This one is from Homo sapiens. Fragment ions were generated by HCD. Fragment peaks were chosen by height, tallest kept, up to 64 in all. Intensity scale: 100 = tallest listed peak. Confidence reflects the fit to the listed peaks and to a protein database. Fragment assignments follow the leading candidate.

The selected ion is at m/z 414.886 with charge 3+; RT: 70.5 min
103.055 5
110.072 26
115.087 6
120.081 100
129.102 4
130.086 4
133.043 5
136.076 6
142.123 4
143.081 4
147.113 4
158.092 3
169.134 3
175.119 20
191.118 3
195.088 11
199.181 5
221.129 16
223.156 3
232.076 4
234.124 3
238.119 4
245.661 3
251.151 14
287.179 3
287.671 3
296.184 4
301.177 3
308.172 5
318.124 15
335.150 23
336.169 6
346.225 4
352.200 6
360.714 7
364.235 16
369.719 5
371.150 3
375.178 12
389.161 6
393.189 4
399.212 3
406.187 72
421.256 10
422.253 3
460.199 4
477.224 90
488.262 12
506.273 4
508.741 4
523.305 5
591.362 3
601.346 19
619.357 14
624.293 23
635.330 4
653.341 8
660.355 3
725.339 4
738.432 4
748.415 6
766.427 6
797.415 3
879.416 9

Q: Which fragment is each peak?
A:
175.12,y1+ +R
335.15,y2+ +C(cam)
406.19,y3+ +A
477.22,y4+ +A
624.29,y5+ +F
725.34,y6+ +T
879.42,y8+ +GP
508.74,y9++ +H
364.24,b3+ +ILH
421.26,b4+ +G
619.36,b6+ +PT
766.43,b7+ +F
158.09,y1-NH3+
318.12,y2-NH3+
389.16,y3-NH3+
460.20,y4-NH3+
346.23,b3-H2O+
601.35,b6-H2O+
301.18,b6-H2O++
748.42,b7-H2O+
199.18,a2+
591.36,a6+
738.43,a7+
115.09,int AA-CO
143.08,int AA
195.09,int HG
223.16,int LH-CO
232.08,int AC(cam)
251.15,int LH
308.17,int LHG
393.19,int HGPT
110.07,imm H
120.08,imm F
133.04,imm C(cam)

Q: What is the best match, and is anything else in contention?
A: ILHGPTFAAC(cam)R
Probability: 0.99

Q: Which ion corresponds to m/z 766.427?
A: You are looking at b7+ at m/z 766.427, which corresponds to the first 7 residues (ILHGPTF), charge 1+.

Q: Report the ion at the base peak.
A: The ion imm F accounts for m/z 120.081: the immonium ion of phenylalanine.

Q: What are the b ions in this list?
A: b3, b4, b6 and b7.